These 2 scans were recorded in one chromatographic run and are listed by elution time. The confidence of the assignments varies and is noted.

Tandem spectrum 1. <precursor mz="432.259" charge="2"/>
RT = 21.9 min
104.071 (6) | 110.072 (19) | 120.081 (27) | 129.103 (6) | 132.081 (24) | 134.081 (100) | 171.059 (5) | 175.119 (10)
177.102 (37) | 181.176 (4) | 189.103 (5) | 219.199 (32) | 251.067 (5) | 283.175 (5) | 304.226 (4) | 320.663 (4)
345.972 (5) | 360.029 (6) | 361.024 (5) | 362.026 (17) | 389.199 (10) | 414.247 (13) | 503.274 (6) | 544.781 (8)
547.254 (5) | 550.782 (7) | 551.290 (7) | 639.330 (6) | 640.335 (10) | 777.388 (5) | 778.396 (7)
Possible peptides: no confident match

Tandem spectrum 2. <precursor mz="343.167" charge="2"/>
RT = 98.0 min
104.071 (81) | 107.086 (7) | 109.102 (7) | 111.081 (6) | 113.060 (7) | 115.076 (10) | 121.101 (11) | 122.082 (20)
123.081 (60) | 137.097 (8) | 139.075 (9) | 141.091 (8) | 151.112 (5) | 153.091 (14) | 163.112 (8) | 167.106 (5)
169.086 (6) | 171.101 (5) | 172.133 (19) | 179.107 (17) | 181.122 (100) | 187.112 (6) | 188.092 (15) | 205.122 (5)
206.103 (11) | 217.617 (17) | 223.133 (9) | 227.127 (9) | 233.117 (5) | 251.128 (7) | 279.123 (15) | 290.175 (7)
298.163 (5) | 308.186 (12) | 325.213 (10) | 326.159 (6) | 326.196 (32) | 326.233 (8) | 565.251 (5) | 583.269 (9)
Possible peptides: unknown

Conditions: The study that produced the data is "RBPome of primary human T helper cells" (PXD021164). The material is from Homo sapiens. Enzyme: trypsin. Acquired on Q Exactive HF with HCD.